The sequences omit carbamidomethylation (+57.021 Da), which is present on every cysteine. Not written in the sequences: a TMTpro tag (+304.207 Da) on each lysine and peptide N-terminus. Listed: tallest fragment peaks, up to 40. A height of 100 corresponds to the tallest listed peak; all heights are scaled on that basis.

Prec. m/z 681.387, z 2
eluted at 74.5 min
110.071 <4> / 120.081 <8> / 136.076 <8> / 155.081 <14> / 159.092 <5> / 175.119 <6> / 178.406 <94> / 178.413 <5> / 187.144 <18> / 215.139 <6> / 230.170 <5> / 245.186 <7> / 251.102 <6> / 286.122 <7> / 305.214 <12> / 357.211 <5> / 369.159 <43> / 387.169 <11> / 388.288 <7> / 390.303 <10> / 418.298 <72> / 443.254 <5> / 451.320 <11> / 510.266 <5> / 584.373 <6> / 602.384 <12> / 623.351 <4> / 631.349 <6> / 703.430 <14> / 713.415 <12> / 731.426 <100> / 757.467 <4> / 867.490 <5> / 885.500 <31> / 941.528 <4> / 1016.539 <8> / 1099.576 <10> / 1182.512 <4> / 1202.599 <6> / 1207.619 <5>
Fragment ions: {"int. PG": 155.08, "int. TL-CO": 187.14, "int. TL": 215.14, "y_2+": 245.19, "int. PGM": 286.12, "tag ion": 305.21, "int. PGMT": 387.17, "a_1+": 390.30, "b_1+": 418.30, "b_3-H2O+": 584.37, "b_3+": 602.38, "y_6+": 631.35, "a_4+": 703.43, "b_4-H2O+": 713.42, "b_4+": 731.43, "b_6-H2O+": 867.49, "b_6+": 885.50, "b_7+": 1016.54, "b_8-H2O+": 1099.58}
Call: LPSEPGMTLL [very strong]
Elemental formula: C55[13C]7H105N11[15N]2O18S
Monoisotopic mass: 1360.7597 Da
Share of listed intensity explained: 59%
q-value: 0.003
From protein: Axin interactor, dorsalization-associated protein (AIDA, Q96BJ3)
Protein positions: 160-169
Protein's organism: Homo sapiens

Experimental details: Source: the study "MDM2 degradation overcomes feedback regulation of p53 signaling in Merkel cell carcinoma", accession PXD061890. The material is from Homo sapiens. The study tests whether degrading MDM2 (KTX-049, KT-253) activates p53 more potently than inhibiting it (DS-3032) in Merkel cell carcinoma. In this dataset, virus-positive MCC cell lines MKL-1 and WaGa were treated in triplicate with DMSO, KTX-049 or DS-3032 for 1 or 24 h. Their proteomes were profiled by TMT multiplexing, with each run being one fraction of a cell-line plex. The proteins were cleaved with trypsin. Run on Orbitrap Fusion Lumos, fragmented with HCD.